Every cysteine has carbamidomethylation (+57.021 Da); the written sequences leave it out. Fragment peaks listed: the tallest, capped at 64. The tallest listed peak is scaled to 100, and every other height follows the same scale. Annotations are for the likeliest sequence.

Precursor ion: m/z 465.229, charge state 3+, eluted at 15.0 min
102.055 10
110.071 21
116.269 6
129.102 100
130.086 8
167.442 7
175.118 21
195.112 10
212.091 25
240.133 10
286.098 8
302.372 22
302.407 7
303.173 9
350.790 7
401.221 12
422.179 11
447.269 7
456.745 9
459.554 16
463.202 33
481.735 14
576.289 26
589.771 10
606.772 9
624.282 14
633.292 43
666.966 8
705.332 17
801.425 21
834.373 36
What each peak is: 175.118 y1 +R, 463.202 y3 +CQ, 576.289 y4 +L, 705.332 y5 +E, 834.373 y6 +E, 481.735 y7^2 +K, 589.771 y9^2 +SE, 633.292 y10^2 +S, 624.282 y10-18^2, 459.554 precursor-17^3, 102.055 immonium E
What it could be:
  KSSEKEELCQR (0.99)
Modifications: only the fixed ones
Theoretical neutral mass: 1392.6667 Da
Share of listed intensity explained: 43%
Bonds covered: 8 of 10
Measured neutral mass: 1392.665 Da

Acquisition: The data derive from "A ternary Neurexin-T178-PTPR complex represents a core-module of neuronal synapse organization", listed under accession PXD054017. Species in the dataset: Mus musculus and Rattus norvegicus. Experimental condition: material: brain membrane fraction; treatment: none (input membranes); method: Q Exactive HF-X, HCD top25. The sample was digested using trypsin. Frag. method: HCD.